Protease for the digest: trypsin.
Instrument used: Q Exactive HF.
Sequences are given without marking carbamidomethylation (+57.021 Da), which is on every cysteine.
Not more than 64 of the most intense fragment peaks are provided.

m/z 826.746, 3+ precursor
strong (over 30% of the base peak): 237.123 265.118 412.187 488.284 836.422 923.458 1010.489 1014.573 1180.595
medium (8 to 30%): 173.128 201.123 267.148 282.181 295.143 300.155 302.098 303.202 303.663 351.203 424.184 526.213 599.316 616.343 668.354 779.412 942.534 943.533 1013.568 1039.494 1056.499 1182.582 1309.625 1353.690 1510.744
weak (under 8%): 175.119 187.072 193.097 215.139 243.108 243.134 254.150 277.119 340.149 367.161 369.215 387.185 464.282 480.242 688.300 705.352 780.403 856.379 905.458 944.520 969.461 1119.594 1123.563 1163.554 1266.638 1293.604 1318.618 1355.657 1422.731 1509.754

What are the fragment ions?
a2 at 237.123; y10 at 1010.489; b2 at 265.118; y9 at 923.458; y8 at 836.422; y5 at 488.284; y12 at 1180.595; b3 at 412.187; y6 at 616.343; y7 at 779.412; internal LS at 201.123; y13 at 1309.625; y3 at 303.202; internal FF at 295.143; internal PAL at 282.181; internal LS-CO at 173.128; internal FF-CO at 267.148; y6-NH3²⁺ at 300.155; y6-NH3 at 599.316; internal FFE at 424.184; b9 at 1056.499; b7 at 856.379; b5 at 688.300; internal IE at 243.134; internal EG at 187.072; y15 at 1509.754; internal PALS at 369.215; internal SIEG at 387.185; y11 at 1123.563; y12-NH3 at 1163.554; b8 at 969.461; internal FE at 277.119; b12 at 1355.657; y9-H2O at 905.458; internal IE-CO at 215.139; internal GQG at 243.108; y14 at 1422.731

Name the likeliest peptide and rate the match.
TYFFEPALSIEGLSSGYQGQGVK [near certain]

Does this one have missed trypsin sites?
Zero missed sites.

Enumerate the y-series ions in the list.
y3, y5, y6, y7, y8, y9, y10, y11, y12, y13, y14 and y15.

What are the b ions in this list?
b2, b3, b5, b7, b8, b9 and b12.